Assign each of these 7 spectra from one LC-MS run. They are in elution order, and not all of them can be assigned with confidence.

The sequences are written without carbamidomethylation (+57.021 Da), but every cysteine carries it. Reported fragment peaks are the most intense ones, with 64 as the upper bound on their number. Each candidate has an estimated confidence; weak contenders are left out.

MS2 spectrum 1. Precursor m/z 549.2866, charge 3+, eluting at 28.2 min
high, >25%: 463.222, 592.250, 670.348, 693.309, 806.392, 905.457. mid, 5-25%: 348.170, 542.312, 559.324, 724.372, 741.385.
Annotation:
m/z 463.222: y5
m/z 592.250: y6
m/z 693.309: y7
m/z 806.392: y8
m/z 905.457: y9
m/z 670.348: b6
m/z 741.385: b7
m/z 724.372: b7-NH3
First choice: LNTVNQAVITEDGSGK (90%)
Calculated mass: 1644.8319 Da
Observed mass: 1644.838 Da
Stretches of unproven order: L1-Q6, D12-K16

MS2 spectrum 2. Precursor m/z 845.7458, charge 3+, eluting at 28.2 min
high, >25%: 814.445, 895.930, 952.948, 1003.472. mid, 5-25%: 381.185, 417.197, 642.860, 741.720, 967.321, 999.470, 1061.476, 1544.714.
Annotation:
m/z 895.930: y17^2
m/z 952.948: y18^2
m/z 417.197: b4
m/z 1003.472: b10
First choice: LDSTITNGSNNTTGPMRPIESSSR (60%) / none of these (40%)
Observed mass: 2534.216 Da

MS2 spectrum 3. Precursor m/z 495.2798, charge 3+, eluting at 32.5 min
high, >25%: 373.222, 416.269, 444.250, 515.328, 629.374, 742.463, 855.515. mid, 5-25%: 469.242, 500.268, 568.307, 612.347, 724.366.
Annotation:
m/z 416.269: y3
m/z 515.328: y4
m/z 629.374: y5
m/z 742.463: y6
m/z 469.242: b6
m/z 568.307: b7
m/z 612.347: y5-NH3
m/z 724.366: b9-H2O
First choice: TPVGGGVSSLNVQLR (90%)
Calculated mass: 1482.8154 Da
Observed mass: 1482.818 Da
Stretches of unproven order: T1-G6, Q13-R15

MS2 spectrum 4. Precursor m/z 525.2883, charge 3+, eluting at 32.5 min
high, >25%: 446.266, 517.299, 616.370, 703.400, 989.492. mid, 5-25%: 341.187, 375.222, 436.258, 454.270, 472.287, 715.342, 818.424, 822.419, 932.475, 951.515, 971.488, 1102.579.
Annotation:
m/z 375.222: y3
m/z 446.266: y4
m/z 517.299: y5
m/z 616.370: y6
m/z 703.400: y7
m/z 818.424: y8
m/z 932.475: y10
m/z 989.492: y11
m/z 1102.579: y12
m/z 971.488: y11-H2O
m/z 341.187: b4-H2O
m/z 454.270: b5-H2O
First choice: GVTTIIGGGDSVAAVEK (99%)
Calculated mass: 1572.8359 Da
Observed mass: 1572.843 Da
Stretches of unproven order: G1-I5, V15-K17

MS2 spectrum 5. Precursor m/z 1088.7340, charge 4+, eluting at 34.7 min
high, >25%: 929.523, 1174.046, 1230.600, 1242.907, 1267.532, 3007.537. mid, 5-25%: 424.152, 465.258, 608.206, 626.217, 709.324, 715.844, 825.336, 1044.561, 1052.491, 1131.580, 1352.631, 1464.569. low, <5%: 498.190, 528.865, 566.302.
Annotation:
m/z 929.523: y7
m/z 465.258: y7^2
m/z 1044.561: y8
m/z 1131.580: y9
m/z 566.302: y9^2
m/z 1052.491: y20^2
m/z 1174.046: y23^2
m/z 1230.600: y24^2
m/z 1242.907: y35^3
m/z 424.152: b3
m/z 626.217: b5
m/z 825.336: b13^2
m/z 608.206: b5-H2O
m/z 709.324: internal-PPRNED
First choice: FM[Oxidation]ESDPPRNEDEWGGEIGGETEADAGNGSAVSDPTWELKR (60%) / none of these (40%)
Observed mass: 4350.907 Da

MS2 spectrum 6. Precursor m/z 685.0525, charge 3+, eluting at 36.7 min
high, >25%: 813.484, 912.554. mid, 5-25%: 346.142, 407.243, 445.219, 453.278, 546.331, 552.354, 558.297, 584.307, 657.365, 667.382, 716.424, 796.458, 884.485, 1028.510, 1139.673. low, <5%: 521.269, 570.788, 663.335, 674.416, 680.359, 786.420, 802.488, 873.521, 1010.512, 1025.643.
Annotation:
m/z 1028.510: y9
m/z 813.484: b8
m/z 407.243: b8^2
m/z 912.554: b9
m/z 1025.643: b10
m/z 663.335: y6-H2O
m/z 796.458: b8-NH3
First choice: KIARSGSIVIM[Oxidation]SIHQPSGR (60%) / none of these (40%)
Observed mass: 2052.136 Da

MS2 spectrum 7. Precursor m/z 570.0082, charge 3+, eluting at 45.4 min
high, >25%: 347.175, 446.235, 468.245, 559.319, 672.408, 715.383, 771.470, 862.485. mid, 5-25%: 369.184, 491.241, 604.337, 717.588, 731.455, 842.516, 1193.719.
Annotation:
m/z 446.235: y4
m/z 559.319: y5
m/z 672.408: y6
m/z 771.470: y7
m/z 842.516: y8
m/z 468.245: b5-H2O
First choice: ESIGVIPGLAVILVGDR (90%)
Calculated mass: 1706.9931 Da
Observed mass: 1707.003 Da
Stretches of unproven order: E1-L9, V14-R17

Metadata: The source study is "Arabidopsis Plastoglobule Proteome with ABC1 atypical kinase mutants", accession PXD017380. The sample was obtained from Arabidopsis thaliana. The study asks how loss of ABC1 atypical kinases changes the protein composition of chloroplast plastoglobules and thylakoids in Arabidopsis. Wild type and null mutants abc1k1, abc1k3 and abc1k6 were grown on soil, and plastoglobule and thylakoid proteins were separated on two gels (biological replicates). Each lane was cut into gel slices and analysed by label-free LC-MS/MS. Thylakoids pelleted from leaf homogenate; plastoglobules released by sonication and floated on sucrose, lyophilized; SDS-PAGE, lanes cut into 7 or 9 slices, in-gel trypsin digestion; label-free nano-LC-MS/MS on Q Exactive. Experimental condition: strain: Col-0; time: 2.5 weeks growth; medium: soil, 16 hour photoperiod. enzyme=trypsin. The instrument was Q Exactive.